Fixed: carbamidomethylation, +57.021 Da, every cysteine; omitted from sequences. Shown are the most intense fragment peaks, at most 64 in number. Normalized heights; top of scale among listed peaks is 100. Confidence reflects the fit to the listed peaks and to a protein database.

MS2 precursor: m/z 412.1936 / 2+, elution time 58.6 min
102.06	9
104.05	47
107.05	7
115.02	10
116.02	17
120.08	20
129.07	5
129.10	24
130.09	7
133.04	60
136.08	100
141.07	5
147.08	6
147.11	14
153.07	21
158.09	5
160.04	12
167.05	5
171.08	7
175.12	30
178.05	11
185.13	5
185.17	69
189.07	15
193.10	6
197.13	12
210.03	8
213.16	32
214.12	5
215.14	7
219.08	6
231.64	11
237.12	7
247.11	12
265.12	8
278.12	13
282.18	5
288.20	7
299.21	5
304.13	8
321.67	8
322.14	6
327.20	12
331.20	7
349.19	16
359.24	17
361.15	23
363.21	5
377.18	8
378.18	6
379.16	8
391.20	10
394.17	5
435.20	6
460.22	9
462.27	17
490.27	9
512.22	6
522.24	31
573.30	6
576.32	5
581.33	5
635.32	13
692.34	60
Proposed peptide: MGLSMER
Estimated confidence: 0.99
Mods: none
Error: -0.2 ppm
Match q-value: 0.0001
Protein: Heterogeneous nuclear ribonucleoprotein M (HNRNPM, P52272)
Residues: 525-531
Precursor neutral mass: 822.373 Da
Order not fixed by the main ion series: M5-E6
What each peak is:
102.06	9 [Imm-E]
104.05	47 [Imm-M]
107.05	7 [?]
115.02	10 [?]
116.02	17 [?]
120.08	20 [?]
129.07	5 [?]
129.10	24 [?]
130.09	7 [?]
133.04	60 [?]
136.08	100 [?]
141.07	5 [?]
147.08	6 [?]
147.11	14 [?]
153.07	21 [?]
158.09	5 [y1-NH3]
160.04	12 [?]
167.05	5 [?]
171.08	7 [?]
175.12	30 [y1]
178.05	11 [?]
185.13	5 [?]
185.17	69 [?]
189.07	15 [b2]
193.10	6 [?]
197.13	12 [?]
210.03	8 [?]
213.16	32 [?]
214.12	5 [?]
215.14	7 [?]
219.08	6 [?]
231.64	11 [?]
237.12	7 [?]
247.11	12 [?]
265.12	8 [?]
278.12	13 [?]
282.18	5 [?]
288.20	7 [?]
299.21	5 [?]
304.13	8 [?]
321.67	8 [?]
322.14	6 [?]
327.20	12 [?]
331.20	7 [?]
349.19	16 [?]
359.24	17 [?]
361.15	23 [?]
363.21	5 [?]
377.18	8 [?]
378.18	6 [?]
379.16	8 [?]
391.20	10 [?]
394.17	5 [?]
435.20	6 [y3]
460.22	9 [?]
462.27	17 [?]
490.27	9 [?]
512.22	6 [?]
522.24	31 [y4]
573.30	6 [?]
576.32	5 [?]
581.33	5 [?]
635.32	13 [y5]
692.34	60 [y6]

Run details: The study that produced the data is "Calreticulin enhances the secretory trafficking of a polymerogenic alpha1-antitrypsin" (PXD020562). Source organism: Homo sapiens. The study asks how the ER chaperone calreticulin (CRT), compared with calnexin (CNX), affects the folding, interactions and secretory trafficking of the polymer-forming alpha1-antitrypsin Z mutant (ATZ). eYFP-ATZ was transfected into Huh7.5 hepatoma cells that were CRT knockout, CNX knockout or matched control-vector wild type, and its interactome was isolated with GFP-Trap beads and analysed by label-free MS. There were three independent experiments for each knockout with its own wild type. Conditions of this sample: strain: Huh7.5; material: hepatoma cells; treatment: transfected with eYFP-ATZ; extract: GFP-Trap pull-down of eYFP-ATZ. For digestion, trypsin was used. Frag. method: HCD.